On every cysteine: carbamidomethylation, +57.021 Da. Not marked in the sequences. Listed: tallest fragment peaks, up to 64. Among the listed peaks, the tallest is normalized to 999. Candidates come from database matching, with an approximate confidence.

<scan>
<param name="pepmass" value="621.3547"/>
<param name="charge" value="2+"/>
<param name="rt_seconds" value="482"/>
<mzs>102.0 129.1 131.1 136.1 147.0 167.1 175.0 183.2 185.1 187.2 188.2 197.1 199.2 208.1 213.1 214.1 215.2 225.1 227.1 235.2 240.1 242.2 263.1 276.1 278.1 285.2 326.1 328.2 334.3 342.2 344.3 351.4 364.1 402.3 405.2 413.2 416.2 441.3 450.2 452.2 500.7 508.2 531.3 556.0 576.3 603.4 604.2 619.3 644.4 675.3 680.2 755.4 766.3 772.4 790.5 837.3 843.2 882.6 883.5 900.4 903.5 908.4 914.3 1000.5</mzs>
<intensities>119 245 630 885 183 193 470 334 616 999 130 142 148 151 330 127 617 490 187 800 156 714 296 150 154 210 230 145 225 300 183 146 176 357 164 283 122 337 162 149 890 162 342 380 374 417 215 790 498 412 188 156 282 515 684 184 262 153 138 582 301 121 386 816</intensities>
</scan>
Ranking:
- IQPLDVCIKR	almost certain
Theoretical neutral mass: 1240.6962 Da
Mass error: -1.1 ppm
Intensity explained: 26%
Precursor neutral mass: 1240.695 Da
Residues the ladder does not order: I1-Q2, I8-K9
Fragment assignments: y1 = 175.0, b2-NH3 = 225.1, b2 = 242.2, y2-H2O = 285.2, y3 = 416.2, b4 = 452.2, y8 2+ = 500.7, y4 = 576.3, y5 = 675.3, y6 = 790.5, y7 = 903.5, y8 = 1000.5

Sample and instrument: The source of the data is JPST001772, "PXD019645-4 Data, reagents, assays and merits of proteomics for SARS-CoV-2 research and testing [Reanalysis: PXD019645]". The proteins were cleaved with trypsin. Instrument of acquisition: Orbitrap Fusion Lumos. Expect fragment mass errors of up to 0.5 m/z.